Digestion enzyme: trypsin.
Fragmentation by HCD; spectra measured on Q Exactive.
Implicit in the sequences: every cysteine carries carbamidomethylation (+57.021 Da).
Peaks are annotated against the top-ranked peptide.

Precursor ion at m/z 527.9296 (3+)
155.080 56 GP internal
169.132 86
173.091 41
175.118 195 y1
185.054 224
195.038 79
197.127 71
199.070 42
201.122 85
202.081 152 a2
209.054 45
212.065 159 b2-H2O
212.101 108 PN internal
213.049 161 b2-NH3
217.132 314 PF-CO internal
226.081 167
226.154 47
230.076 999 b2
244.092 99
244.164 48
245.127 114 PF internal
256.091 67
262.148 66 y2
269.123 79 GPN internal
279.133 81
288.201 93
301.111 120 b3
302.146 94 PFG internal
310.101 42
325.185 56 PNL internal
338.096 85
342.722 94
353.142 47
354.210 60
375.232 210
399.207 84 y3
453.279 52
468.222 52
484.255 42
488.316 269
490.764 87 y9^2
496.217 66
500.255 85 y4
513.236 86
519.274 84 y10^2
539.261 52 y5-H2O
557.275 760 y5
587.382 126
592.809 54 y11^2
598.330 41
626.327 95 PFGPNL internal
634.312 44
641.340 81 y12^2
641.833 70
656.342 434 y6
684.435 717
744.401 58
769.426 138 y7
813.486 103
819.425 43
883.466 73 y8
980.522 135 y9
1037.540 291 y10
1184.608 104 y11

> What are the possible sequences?
* DNAPFGPNLVGTHSR 99%

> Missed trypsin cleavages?
Count: 0.

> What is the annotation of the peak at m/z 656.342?
m/z 656.342, ion y6, the last 6 residues (VGTHSR), charge 1+.